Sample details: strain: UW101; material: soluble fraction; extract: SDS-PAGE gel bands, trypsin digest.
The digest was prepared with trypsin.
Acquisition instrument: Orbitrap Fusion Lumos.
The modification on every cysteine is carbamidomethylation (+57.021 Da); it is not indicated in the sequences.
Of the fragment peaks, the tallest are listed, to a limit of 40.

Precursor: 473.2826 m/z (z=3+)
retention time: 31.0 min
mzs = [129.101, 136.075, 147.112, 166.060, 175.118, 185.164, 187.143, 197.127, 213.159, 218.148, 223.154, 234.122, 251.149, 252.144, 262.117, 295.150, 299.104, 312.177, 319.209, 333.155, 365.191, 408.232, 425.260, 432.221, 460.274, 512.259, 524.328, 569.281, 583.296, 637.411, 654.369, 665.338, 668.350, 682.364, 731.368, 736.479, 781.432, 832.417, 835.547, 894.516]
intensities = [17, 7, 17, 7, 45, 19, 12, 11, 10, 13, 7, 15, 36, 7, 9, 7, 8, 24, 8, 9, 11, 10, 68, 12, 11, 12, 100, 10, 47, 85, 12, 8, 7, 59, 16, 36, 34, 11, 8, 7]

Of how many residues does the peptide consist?
The peptide is 12 residues long.

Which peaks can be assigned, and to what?
175.118 is y1 +R; 312.177 is y2 +H; 425.260 is y3 +L; 524.328 is y4 +V; 637.411 is y5 +I; 319.209 is y5 2+; 736.479 is y6 +V; 835.547 is y7 +V; 251.149 is b2 +LH; 365.191 is b3 +N; 512.259 is b4 +F; 583.296 is b5 +A; 682.364 is b6 +V; 781.432 is b7 +V; 894.516 is b8 +I; 295.150 is y2-NH3; 408.232 is y3-NH3; 665.338 is b6-NH3; 223.154 is a2; 654.369 is a6; 185.164 is VI-CO internal; 213.159 is VI internal; 234.122 is NF-CO internal; 262.117 is NF internal; 333.155 is NFA internal; 432.221 is NFAV internal

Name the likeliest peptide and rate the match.
LHNFAVVIVLHR
Posterior probability: 0.99

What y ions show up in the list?
y1, y2, y3, y4, y5, y6 and y7.

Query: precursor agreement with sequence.
Expected m/z 473.2857; deviation -6.6 ppm.